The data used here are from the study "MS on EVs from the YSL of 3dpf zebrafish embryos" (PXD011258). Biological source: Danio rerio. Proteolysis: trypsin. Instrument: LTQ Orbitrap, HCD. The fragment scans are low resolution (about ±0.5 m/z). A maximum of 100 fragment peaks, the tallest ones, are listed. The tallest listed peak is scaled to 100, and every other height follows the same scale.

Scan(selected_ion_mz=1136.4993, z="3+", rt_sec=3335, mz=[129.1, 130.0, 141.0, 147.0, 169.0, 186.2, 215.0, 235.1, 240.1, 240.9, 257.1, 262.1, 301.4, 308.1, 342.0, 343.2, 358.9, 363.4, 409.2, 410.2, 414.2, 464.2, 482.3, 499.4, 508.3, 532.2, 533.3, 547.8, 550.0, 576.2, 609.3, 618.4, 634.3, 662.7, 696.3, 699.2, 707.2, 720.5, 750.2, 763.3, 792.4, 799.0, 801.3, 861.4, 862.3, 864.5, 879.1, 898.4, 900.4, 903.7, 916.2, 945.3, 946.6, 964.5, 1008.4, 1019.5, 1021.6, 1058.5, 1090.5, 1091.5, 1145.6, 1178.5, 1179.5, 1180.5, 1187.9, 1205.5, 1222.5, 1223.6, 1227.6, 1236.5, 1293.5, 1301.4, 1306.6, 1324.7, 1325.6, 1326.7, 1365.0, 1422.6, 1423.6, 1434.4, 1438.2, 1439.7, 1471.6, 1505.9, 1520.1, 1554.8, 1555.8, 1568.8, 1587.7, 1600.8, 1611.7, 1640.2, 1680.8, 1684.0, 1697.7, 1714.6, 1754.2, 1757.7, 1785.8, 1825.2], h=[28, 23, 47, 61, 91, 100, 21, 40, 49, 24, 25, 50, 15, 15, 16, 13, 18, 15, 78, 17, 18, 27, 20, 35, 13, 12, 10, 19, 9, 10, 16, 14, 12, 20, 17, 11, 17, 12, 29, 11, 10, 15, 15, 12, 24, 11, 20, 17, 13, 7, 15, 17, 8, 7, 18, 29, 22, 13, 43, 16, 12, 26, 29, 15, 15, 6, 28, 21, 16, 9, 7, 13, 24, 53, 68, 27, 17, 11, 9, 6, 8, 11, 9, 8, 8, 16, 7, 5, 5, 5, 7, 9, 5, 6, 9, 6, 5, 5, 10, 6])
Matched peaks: {"y1": 147.0, "y2": 262.1, "y3": 409.2, "y4": 508.3, "y5": 609.3, "y6": 696.3, "y8": 1019.5, "y9": 1090.5, "y10": 1227.6, "y11": 1324.7, "y12": 1439.7, "y12++": 720.5, "y23+++": 916.2, "y25++": 1520.1, "b4": 499.4, "b7": 862.3, "b10": 1205.5, "y1-H2O": 129.1, "y12-NH3": 1422.6, "b9-H2O": 1058.5, "b4-NH3 or b8++": 482.3, "y3 iso1": 410.2, "y9 iso1": 1091.5, "y12-NH3 iso1": 1423.6}
Top hit: LAK[+57.0215]EYEATLEEC[+57.0215]C[+57.0215]AKDDPHAC[+57.0215]YSTVFDK
How sure: toss-up
Next best: [+57.0215]-LAKEYEATLEEC[+57.0215]C[+57.0215]AKDDPHAC[+57.0215]YSTVFDK [long shot]; LAKE[+57.0215]YEATLEEC[+57.0215]C[+57.0215]AKDDPHAC[+57.0215]YSTVFDK [long shot]
Precursor neutral mass: 3406.476 Da